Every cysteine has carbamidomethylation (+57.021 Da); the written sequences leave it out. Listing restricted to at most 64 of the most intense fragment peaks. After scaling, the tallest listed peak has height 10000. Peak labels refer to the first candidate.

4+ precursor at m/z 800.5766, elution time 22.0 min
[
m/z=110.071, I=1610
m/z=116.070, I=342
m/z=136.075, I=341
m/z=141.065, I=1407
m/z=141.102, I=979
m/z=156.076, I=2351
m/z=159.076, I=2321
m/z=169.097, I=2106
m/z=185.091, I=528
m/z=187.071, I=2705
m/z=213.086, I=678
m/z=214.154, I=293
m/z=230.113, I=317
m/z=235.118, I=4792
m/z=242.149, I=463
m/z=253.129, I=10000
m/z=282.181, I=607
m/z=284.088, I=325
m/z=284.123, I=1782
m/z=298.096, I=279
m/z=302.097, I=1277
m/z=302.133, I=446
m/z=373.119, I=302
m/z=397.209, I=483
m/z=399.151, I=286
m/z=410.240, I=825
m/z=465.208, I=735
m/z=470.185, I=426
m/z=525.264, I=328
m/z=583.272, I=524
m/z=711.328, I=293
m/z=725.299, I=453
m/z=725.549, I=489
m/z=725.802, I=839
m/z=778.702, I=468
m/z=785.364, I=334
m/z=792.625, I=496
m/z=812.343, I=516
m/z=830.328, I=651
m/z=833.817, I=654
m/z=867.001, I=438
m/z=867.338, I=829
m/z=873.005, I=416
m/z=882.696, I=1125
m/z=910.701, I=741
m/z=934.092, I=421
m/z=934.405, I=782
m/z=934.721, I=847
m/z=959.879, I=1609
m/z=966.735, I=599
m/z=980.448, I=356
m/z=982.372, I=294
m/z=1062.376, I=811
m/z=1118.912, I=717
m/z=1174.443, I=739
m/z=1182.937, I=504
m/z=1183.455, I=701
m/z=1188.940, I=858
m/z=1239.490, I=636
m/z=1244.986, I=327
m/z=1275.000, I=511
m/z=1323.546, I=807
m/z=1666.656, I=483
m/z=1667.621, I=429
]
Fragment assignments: 110.071 = H immonium, 141.102 = PA-CO internal, 156.076 = y1+, 159.076 = a2+, 169.097 = PA internal, 185.091 = DP-CO internal, 187.071 = b2+, 213.086 = DP internal, 214.154 = LQ-CO internal, 235.118 = y2-H2O+, 242.149 = LQ internal, 253.129 = y2+, 282.181 = PAL internal, 284.088 = b3-H2O+, 284.123 = DPA internal, 298.096 = CH internal, 302.097 = b3+, 373.119 = CPD internal, 397.209 = DPAL internal, 399.151 = b4+, 410.240 = PALQ internal, 465.208 = y4+, 470.185 = b5+, 583.272 = b6+, 711.328 = b7+, 725.299 = y24++++, 725.549 = y24++++ isotope, 725.802 = y24++++ 2nd isotope, 792.625 = y19+++, 830.328 = y20+++, 873.005 = y21+++, 910.701 = y22+++, 959.879 = y16++, 966.735 = y24+++, 1244.986 = y20++
Match: GEDPALQICCHPGCTPRPACCHCPDPH [strong, 90%]
Precursor error: +0.1 ppm
Explained intensity: 71%
Cleavages seen: 11 of 26
Protein match: Arylsulfatase A (ARSA, P15289)
Species: Homo sapiens
Stretches of unproven order: G1-E2, C9-H11, P12-C23, P24-D25

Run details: Sampled organism(s): Homo sapiens. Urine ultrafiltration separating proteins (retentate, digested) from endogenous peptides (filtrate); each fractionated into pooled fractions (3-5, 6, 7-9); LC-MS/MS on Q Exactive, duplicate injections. Recorded for this sample: material: urine; clinical group: healthy; extract: protein fraction (ultrafiltration retentate, digested); fraction: fraction 7-9; method: LC-MS/MS, Q Exactive. Fragmentation was done with HCD.